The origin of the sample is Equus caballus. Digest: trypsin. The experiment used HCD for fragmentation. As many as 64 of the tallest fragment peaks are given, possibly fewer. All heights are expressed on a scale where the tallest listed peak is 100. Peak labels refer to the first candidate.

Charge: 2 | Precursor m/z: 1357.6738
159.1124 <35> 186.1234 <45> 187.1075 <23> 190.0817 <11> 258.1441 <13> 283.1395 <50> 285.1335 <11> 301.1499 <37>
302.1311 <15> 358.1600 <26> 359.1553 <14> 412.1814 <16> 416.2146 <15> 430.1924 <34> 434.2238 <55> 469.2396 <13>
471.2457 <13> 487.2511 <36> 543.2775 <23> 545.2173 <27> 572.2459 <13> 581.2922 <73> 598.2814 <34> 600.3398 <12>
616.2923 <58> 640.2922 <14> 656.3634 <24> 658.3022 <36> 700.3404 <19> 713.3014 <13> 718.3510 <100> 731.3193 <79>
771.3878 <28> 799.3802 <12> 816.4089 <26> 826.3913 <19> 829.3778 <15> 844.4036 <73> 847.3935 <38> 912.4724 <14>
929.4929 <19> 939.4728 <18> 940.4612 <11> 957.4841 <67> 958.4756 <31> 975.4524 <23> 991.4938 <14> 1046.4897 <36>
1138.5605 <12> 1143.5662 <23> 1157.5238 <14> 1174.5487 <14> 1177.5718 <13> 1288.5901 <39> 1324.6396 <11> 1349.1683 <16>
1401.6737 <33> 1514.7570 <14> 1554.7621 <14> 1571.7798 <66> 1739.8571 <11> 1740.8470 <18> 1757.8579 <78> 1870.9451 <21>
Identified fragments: 434.2238 is y4 | 581.2922 is y5 | 718.3510 is y6 | 847.3935 is y7 | 975.4524 is y8 | 1046.4897 is y9 | 1174.5487 is y10 | 1288.5901 is y11 | 1401.6737 is y12 | 1514.7570 is y13 | 1571.7798 is y14 | 1757.8579 is y15 | 1870.9451 is y16 | 187.1075 is b2 | 302.1311 is b3 | 359.1553 is b4 | 487.2511 is b5 | 616.2923 is b6 | 731.3193 is b7 | 844.4036 is b8 | 957.4841 is b9 | 1143.5662 is b10 | 258.1441 is y2-18 | 416.2146 is y4-18 | 700.3404 is y6-18 | 829.3778 is y7-18 | 1157.5238 is y10-17 | 1554.7621 is y14-17 | 1739.8571 is y15-18 | 1740.8470 is y15-17 | 469.2396 is b5-18 | 598.2814 is b6-18 | 826.3913 is b8-18 | 939.4728 is b9-18 | 940.4612 is b9-17 | 159.1124 is a2 | 816.4089 is a8 | 929.4929 is a9 | 1349.1683 is parent-17^2 | 186.1234 is int. GK | 285.1335 is int. HF | 301.1499 is int. DGK | 358.1600 is int. EDL | 430.1924 is int. DGKE | 471.2457 is int. EDLI
ID: SVDGKEDLIWGLLNQAQEHFGTEK
How sure: secure
Alternative assignments: none
PTMs: none
Monoisotopic mass: 2713.3348 Da
Bonds covered: 19 of 23
Precursor neutral mass: 2713.333 Da
Order taken from the database: S1-V2, G21-K24